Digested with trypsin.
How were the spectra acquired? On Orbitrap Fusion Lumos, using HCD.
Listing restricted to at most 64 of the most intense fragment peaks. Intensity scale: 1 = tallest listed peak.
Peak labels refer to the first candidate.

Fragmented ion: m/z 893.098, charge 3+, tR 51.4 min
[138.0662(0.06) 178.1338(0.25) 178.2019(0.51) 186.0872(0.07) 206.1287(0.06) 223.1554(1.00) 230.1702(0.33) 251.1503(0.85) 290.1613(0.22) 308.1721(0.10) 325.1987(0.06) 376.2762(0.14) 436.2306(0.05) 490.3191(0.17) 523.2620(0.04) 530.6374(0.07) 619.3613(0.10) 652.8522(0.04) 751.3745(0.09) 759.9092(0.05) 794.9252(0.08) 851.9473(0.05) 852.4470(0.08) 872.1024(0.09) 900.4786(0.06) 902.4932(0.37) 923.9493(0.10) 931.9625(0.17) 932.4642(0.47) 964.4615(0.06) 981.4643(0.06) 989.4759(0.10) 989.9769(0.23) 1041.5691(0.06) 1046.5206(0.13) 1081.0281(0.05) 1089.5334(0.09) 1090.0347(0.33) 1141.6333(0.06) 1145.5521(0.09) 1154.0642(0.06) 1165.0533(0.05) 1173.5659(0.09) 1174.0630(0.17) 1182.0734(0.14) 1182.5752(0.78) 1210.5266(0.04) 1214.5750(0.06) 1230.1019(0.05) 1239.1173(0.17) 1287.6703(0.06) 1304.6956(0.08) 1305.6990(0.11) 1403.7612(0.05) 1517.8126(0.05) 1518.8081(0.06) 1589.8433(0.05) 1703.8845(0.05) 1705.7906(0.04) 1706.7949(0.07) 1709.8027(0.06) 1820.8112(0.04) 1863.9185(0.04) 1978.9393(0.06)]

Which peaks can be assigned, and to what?
y(1)+ +K[TMT6plex] 376.2762 | y(2)+ +N 490.3191 | y(3)+ +E 619.3613 | y(5)+ +PW 902.4932 | b(2)+ +HL 251.1503 | b(3)+ +G 308.1721 | b(4)+ +Q 436.2306 | b(5)+ +S 523.2620 | b(7)+ +LD 751.3745 | b(11)+ 1210.5266 | y(6)-NH3+ 1041.5691 | y(7)-CH4SO+ 1141.6333 | y(8)-CH4SO+ 1304.6956 | y(9)-CH4SO+ 1403.7612 | y(10)-CH4SO+ 1517.8126 | b(3)-H2O+ 290.1613 | a(2)+ 223.1554 | intact tag 230.1702 | y(8)-CH4SO+ M+1 1305.6990 | y(10)-CH4SO+ M+1 1518.8081

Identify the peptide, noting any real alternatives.
HLGQSLDC[Carbamidomethyl]NANVYM[Oxidation]RPWENK[TMT6plex] (probable)

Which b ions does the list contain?
b2, b3, b4, b5, b7 and b11.